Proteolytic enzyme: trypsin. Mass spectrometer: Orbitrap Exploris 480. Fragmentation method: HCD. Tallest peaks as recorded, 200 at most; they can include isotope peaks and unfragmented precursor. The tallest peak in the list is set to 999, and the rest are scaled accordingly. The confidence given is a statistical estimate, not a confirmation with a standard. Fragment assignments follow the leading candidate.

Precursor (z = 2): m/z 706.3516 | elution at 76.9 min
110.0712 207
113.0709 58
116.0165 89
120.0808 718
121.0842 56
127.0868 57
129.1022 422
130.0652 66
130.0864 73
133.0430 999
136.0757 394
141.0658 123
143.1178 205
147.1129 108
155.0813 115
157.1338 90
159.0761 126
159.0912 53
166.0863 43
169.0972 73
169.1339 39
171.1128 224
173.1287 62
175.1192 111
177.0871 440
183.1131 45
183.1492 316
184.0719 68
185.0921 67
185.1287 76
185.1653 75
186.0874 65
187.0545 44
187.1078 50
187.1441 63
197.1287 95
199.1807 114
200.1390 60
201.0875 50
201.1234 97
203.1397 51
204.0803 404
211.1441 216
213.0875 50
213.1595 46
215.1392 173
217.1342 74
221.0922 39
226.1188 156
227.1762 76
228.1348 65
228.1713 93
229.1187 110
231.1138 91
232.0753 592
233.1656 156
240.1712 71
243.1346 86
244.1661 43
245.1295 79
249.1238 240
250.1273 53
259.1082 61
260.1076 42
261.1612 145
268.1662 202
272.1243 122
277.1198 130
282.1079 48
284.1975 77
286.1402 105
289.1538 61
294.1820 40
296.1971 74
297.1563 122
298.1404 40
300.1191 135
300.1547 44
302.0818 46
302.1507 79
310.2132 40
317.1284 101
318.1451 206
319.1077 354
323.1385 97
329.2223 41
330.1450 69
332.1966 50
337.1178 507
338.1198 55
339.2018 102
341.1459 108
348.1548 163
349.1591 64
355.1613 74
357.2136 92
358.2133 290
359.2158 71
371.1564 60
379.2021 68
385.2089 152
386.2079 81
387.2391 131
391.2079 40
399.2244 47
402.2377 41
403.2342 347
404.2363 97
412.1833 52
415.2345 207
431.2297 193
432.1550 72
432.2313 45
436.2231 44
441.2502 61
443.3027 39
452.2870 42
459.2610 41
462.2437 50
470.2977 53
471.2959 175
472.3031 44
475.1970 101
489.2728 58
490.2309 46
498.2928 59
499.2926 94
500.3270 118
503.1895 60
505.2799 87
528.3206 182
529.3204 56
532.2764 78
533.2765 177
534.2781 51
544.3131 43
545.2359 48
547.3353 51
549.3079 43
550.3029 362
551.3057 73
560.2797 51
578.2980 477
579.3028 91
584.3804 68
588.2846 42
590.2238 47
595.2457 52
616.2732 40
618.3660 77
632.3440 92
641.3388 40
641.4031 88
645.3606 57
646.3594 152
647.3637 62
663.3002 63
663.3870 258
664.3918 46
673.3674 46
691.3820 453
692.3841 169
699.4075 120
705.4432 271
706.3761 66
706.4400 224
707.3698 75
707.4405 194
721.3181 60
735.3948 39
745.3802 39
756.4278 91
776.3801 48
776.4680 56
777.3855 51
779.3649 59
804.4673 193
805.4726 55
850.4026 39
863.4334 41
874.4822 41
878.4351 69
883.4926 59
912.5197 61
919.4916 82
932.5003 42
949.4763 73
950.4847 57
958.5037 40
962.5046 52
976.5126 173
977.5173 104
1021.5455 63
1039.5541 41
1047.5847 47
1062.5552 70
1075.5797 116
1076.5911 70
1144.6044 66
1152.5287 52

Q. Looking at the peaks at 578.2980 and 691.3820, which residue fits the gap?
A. The residue matching the gap of 113.0840 is leucine or isoleucine (L/I), residue mass 113.0841.

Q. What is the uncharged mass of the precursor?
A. The expression (m/z − 1.00728) × 2 evaluates to 1410.689 Da.

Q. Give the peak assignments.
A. 120.08 immonium F, 121.08 immonium F 13C, 133.04 immonium C(cam), 136.08 immonium Y, 159.08 y2-18, 177.09 y2, 221.09 b2, 268.17 GPL internal, 272.12 DGV internal, 286.14 LDG internal, 317.13 GVC[Carbamidomethyl] internal, 318.15 b3, 319.11 y3-18, 337.12 y3, 338.12 y3 13C, 358.21 PLF internal, 359.22 PLF internal 13C, 385.21 LDGV internal, 399.22 ILDG internal, 403.23 a4, 404.24 a4 13C, 415.23 GPLF internal, 431.23 b4, 432.16 DGVC[Carbamidomethyl] internal, 432.23 b4 13C, 471.30 PLFI internal, 472.30 PLFI internal 13C, 475.20 y5-18, 489.27 FILD internal, 550.30 a5, 551.31 a5 13C, 578.30 b5, 579.30 b5 13C, 584.38 PLFIL internal, 590.22 y6-18, 663.39 a6, 664.39 a6 13C, 673.37 b6-18, 691.38 b6, 692.38 b6 13C, 699.41 PLFILD internal, 721.32 y7, 776.47 a7, 804.47 b7, 805.47 b7 13C, 919.49 b8, 958.50 b9-18, 976.51 b9, 977.52 b9 13C, 1047.58 a10, 1075.58 b10, 1076.59 b10 13C

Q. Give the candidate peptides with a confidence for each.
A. YGPLFILDGVC[Carbamidomethyl]AS
Confidence: confident, 99%

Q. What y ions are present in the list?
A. y2, y3 and y7.

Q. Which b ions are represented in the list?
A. b2, b3, b4, b5, b6, b7, b8, b9 and b10.